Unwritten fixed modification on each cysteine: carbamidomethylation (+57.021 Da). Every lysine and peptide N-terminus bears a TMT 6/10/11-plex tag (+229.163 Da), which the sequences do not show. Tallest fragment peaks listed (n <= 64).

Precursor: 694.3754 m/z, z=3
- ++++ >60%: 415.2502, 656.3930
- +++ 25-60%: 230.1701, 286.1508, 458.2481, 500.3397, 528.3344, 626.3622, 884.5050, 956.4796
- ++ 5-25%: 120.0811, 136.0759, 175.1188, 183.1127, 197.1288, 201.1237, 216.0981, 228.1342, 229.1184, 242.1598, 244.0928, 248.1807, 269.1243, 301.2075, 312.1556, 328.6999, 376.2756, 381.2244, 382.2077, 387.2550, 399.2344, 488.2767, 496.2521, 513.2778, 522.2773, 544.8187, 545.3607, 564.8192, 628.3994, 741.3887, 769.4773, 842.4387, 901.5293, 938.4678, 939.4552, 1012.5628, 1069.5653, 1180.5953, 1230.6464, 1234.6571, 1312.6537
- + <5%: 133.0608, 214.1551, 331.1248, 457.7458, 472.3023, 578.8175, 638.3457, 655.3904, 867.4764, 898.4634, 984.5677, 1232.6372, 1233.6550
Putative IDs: {"ANLQIDQINTDLNLE(-18.01)R": 0.90}
Theoretical neutral mass: 2080.1116 Da | Precursor error: -3.5 ppm | Source protein: Myosin-9 (MYH9, P35579) | Protein's organism: Homo sapiens | Precursor neutral mass: 2080.104 Da
Peaks accounted for: y1 (175.12) | y2 (286.15) | y3 (399.23) | y4 (513.28) | y5 (626.36) | y6 (741.39) | y7 (842.44) | y8 (956.48) | y9 (1069.57) | y11 (1312.65) | b1 (301.21) | b2 (415.25) | b3 (528.33) | b4 (656.39) | b5 (769.48) | b6 (884.51) | b7 (1012.56) | y2-17 (269.12) | y3-18 (381.22) | y3-17 (382.21) | y4-17 (496.25) | y8-18 (938.47) | y8-17 (939.46) | y10-17 (1180.60) | b6-17 (867.48) | a2 (387.26) | a3 (500.34) | a4 (628.40) | a7 (984.57) | internal ID-28 (201.12) | internal NT (216.10) | internal NL (228.13) | internal ID (229.12) | internal DQ (244.09) | internal NTD (331.12) | whole tag (230.17)

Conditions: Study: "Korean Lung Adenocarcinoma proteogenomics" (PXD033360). Sample origin: Homo sapiens. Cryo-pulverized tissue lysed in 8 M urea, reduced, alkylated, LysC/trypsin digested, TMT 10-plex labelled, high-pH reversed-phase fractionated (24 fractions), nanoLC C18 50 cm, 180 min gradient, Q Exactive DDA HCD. Conditions of this sample: material: lung tissue; clinical group: never-smoker lung adenocarcinoma without EGFR or ALK alteration; extract: tryptic peptides, high-pH reversed-phase fraction, global proteome; fraction: 17. Proteolytic enzyme: trypsin. Fragment spectra were generated by HCD and measured on Q Exactive.